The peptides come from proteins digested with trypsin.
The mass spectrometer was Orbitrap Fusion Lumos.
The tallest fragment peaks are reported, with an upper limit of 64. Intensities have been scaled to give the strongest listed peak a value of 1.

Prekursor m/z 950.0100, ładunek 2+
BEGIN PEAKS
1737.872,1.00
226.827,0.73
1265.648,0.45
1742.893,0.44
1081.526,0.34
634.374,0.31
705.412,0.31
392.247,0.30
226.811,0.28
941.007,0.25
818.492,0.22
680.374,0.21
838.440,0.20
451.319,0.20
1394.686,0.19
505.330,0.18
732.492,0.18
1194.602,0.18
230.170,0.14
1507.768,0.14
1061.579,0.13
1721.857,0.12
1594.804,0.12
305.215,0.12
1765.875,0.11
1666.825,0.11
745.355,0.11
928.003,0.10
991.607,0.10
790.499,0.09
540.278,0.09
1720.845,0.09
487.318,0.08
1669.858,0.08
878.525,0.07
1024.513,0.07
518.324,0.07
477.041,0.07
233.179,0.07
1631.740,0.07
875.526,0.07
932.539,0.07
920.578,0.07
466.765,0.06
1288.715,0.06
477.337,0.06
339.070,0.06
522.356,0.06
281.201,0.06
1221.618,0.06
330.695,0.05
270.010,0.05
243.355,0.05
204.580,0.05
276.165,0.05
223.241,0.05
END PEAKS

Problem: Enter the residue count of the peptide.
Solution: 15 amino acid residues.

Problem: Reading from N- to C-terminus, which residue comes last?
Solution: R, arginine.

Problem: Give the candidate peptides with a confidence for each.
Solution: [TMTpro]-SLEALGGELNAYTTR 99%

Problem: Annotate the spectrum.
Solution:
- 276.165: y2
- 305.215: cleaved tag
- 392.247: b1
- 477.337: a2
- 487.318: b2-H2O
- 505.330: b2
- 540.278: y4
- 634.374: b3
- 705.412: b4
- 790.499: a5
- 818.492: b5
- 838.440: y7
- 875.526: b6
- 932.539: b7
- 941.007: prec-H2O++
- 1024.513: y9
- 1061.579: b8
- 1081.526: y10
- 1194.602: y11
- 1265.648: y12
- 1288.715: b10
- 1394.686: y13
- 1507.768: y14